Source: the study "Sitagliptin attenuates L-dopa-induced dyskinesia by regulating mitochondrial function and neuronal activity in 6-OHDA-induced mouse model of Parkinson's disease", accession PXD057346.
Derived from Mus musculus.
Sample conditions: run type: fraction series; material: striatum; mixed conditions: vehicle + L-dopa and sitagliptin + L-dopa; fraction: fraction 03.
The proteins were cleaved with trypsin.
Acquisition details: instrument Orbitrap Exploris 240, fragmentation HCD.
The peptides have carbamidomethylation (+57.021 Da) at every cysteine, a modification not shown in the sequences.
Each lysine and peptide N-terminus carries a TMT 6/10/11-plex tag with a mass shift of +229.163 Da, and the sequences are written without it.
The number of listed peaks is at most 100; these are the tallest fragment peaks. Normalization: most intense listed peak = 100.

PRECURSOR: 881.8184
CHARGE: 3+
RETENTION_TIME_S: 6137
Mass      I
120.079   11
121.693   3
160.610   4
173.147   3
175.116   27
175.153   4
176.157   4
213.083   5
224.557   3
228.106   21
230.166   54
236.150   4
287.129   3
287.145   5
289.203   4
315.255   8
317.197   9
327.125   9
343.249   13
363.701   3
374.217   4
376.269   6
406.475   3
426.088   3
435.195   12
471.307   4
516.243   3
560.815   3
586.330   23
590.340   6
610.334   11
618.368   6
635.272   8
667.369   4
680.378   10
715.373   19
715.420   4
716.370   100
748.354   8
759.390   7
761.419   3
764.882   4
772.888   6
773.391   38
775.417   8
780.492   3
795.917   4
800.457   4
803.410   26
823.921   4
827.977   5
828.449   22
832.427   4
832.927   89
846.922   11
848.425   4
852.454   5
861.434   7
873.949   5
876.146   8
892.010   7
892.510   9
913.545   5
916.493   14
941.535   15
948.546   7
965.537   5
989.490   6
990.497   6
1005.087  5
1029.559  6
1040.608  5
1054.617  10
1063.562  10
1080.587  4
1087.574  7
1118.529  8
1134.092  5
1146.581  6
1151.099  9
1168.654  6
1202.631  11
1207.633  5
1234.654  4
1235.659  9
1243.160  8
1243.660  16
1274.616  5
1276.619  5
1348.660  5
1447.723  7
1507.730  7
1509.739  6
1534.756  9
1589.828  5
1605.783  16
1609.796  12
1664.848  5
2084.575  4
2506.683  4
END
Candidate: LQDELLLNKEQLLAEMER (0.99)
Modified residues: only the fixed ones; Chemical formula: C110[13C]8H201N27[15N]2O36S; Calculated monoisotopic mass: 2642.4719 Da; Backbone bonds with an ion: 16 of 17; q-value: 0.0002; From protein: Liprin-alpha-3 (Ppfia3, P60469); Protein positions: 472-489; Organism: Mus musculus; Observed mass: 2642.433 Da; Order not shown by the fragments: M16-E17
Fragment ions:
* 175.116 = y1
* 230.166 = intact tag
* 287.129 = y2-17
* 315.255 = a1
* 343.249 = b1
* 435.195 = y3
* 471.307 = b2
* 586.330 = b3
* 635.272 = y5
* 715.373 = b4
* 748.354 = y6
* 800.457 = a5
* 827.977 = b10^2+
* 828.449 = b5
* 861.434 = y7
* 876.146 = p-17^3+
* 892.010 = b11^2+
* 892.510 = b11^2+ isotope
* 913.545 = a6
* 941.535 = b6
* 948.546 = b12^2+
* 989.490 = y8
* 990.497 = y8 isotope
* 1005.087 = b13^2+
* 1029.559 = y15^2+
* 1040.608 = b14^2+
* 1054.617 = b7
* 1118.529 = y9
* 1151.099 = y17^2+
* 1168.654 = b8
* 1589.828 = y11